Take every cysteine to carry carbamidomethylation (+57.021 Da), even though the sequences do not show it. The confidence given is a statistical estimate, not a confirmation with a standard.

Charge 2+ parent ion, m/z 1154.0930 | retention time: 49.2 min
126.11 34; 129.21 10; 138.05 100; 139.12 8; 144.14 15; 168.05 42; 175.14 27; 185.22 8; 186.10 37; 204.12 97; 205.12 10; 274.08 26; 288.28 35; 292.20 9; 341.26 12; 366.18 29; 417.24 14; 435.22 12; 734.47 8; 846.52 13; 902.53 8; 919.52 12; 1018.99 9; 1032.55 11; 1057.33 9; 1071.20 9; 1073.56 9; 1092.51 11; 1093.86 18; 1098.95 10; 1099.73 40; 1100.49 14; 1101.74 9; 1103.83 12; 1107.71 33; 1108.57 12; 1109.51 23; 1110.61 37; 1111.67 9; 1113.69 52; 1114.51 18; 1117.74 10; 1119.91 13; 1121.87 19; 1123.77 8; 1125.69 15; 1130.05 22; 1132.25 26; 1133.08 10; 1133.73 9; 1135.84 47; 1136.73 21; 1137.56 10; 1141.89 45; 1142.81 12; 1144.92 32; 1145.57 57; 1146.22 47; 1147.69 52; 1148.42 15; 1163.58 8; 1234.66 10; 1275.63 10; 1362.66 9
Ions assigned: 1145.57 [precursor-H2O++]; 288.28 [y2]; 175.14 [y1]; 417.24 [y3]; 846.52 [b7]; 341.26 [b3]; 919.52 [y8]; 1032.55 [y9]; 1234.66 [y11]; 1275.63 [b11]; 1362.66 [y12]; 1073.56 [b9]; 185.22 [a2]; 1163.58 [y10]; 902.53 [y16++ or y8-NH3]; 734.47 [y6]
Call: LVQYRGEVQAMLGQSTEELR
Probability correct: 99%
Other possibilities: nothing close
PTMs: none
Chemical formula: C98H163N29O33S
Monoisotopic mass: 2306.1689 Da
Precursor error: +1.1 ppm
Source protein: Apolipoprotein E (APOE, P02649)
Location: 133-152
Residues the ladder does not order: L1-Q3, Y4-E7, G13-Q14, S15-E17

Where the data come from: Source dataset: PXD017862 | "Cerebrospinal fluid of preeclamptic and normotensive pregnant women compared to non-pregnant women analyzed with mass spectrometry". Sample species: Homo sapiens. Recorded for this sample: material: cerebrospinal fluid; clinical group: non-pregnant. Digestion: trypsin. Fragment spectra were generated by HCD and measured on Orbitrap Fusion Lumos. Expect fragment mass errors of up to 0.5 m/z.